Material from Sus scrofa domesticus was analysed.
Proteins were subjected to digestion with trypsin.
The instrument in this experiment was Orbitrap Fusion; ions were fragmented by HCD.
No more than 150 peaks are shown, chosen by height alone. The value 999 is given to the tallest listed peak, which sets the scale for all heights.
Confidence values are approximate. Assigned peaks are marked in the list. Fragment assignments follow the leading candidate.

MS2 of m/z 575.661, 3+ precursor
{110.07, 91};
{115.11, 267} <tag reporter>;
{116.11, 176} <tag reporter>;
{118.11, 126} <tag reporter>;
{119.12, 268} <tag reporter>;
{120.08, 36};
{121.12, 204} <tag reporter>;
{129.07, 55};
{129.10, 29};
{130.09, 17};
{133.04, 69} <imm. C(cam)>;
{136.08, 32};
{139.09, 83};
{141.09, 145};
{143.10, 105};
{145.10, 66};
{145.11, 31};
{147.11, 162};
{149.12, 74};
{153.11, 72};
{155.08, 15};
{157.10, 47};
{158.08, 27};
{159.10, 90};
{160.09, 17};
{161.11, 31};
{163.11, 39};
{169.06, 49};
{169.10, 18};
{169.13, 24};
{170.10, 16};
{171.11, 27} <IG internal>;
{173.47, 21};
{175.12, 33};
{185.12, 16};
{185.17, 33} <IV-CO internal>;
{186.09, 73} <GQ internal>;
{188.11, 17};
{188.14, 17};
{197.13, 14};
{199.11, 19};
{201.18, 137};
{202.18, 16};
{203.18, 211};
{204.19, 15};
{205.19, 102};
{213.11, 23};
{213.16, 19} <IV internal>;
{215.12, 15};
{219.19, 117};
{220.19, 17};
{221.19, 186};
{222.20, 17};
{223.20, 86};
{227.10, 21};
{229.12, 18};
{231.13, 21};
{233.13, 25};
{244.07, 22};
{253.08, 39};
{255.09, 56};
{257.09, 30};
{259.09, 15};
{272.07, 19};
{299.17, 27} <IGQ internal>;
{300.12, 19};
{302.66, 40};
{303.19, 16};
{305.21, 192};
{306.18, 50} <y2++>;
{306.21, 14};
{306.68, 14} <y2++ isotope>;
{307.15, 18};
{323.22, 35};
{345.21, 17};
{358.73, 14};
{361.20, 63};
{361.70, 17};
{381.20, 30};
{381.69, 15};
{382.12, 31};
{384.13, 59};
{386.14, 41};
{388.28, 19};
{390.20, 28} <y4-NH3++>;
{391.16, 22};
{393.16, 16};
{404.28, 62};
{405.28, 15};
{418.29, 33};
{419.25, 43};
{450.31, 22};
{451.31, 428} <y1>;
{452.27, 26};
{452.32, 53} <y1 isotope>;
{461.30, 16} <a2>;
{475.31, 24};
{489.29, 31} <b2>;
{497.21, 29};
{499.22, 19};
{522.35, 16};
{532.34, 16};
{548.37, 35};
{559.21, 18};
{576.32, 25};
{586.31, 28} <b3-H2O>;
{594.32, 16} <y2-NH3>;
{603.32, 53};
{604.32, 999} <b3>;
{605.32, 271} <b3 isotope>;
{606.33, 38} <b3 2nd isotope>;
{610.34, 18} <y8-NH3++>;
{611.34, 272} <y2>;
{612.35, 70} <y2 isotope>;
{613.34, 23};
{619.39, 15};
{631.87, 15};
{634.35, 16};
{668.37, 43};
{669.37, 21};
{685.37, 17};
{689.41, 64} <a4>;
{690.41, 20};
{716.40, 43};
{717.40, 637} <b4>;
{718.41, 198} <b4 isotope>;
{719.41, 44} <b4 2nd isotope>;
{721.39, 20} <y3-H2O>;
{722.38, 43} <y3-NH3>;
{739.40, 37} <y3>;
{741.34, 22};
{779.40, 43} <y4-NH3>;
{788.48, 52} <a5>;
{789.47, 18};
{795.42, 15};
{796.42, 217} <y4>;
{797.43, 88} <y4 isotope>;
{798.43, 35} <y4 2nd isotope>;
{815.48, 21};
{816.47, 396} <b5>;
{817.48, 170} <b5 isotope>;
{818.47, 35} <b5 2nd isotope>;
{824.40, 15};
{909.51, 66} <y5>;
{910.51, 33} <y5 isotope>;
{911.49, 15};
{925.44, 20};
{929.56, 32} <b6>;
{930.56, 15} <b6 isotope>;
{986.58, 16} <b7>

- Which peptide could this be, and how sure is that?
  * (itraq8)-PSDIVIGQC(cam)K(itraq8)	0.99

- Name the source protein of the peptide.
  Histidine-rich glycoprotein (A0A8D1ISJ5), residues 100 to 109 (other genes whose proteins hold it: 11).

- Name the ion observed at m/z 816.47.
  m/z 816.47 is identified as b5, representing the first 5 residues (PSDIV), charge 1+.